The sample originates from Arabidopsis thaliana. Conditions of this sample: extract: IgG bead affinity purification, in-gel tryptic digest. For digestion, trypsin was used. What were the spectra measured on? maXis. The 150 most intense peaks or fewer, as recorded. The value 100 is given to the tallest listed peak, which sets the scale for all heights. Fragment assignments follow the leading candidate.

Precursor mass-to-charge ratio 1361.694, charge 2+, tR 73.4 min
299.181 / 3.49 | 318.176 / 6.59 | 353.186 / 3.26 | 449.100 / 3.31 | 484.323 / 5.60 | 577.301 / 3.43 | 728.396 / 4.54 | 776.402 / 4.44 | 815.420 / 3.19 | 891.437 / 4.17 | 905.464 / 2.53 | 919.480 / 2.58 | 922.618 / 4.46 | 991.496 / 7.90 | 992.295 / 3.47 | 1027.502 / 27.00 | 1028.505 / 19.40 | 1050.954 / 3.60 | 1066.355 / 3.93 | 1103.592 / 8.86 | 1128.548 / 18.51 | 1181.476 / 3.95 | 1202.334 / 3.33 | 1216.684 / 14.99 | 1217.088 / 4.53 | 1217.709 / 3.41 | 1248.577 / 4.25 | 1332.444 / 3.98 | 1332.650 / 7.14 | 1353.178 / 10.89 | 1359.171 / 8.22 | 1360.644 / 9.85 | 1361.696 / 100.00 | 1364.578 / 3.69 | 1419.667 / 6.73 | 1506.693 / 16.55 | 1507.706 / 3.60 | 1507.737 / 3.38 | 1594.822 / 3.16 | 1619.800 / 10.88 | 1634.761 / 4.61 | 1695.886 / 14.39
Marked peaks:
y3: 318.176
y7: 728.396
y8: 815.420
y10: 1027.502
y11: 1128.548
y13: 1332.650
y14: 1419.667
y15: 1506.693
y16: 1619.800
b8: 919.480
b10: 1103.592
b11: 1216.684
b15: 1594.822
b16: 1695.886
precursor-NH3 2+: 1353.178
precursor 2+: 1361.696
y10 isotope: 1028.505
y15 isotope: 1507.706
Best match: VVDLLYDTAIISSGFTPDSPAELGNK (90%)
Modified residues: none
Intensity explained: 72%
Cleavages seen: 10 of 25
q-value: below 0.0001
Observed mass: 2721.373 Da
Order not shown by the fragments: V1-T8, A9-I10, G14-F15, P17-D18, P20-L23, G24-K26